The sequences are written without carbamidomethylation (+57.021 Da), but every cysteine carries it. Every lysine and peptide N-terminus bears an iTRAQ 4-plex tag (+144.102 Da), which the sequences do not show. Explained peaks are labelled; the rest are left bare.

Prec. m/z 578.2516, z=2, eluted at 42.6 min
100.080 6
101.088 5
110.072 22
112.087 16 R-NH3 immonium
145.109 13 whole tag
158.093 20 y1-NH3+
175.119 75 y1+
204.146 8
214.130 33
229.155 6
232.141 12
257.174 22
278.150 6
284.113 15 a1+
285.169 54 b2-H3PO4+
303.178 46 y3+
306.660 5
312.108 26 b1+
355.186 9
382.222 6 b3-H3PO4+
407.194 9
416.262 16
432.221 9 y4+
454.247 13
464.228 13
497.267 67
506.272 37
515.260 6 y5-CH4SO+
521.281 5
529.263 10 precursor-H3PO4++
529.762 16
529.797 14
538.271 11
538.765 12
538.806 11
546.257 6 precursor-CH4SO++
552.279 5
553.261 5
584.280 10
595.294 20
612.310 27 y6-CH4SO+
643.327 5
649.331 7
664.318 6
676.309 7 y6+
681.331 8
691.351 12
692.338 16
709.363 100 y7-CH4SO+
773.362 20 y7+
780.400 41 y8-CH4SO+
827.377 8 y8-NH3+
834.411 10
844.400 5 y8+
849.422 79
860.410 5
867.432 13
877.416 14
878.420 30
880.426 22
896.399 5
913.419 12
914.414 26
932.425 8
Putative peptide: S[+79.9663]APPM[+15.9949]EGAR
Chance of being right: 99%
Elemental formula: C41[13C]3H75N13[15N]O18PS; Calculated monoisotopic mass: 1154.4913 Da; Precursor error: -2.3 ppm; Intensity explained: 43%; Bonds covered: 6 of 8; Taxon: Mus musculus; Precursor neutral mass: 1154.489 Da

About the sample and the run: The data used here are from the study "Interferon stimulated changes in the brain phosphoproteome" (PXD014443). Taxon: Mus musculus. Sample details: material: primary astrocytes; extract: singly phosphorylated peptides; fraction: 2. Proteolysis was carried out with trypsin. Mass spectrometer: Q Exactive.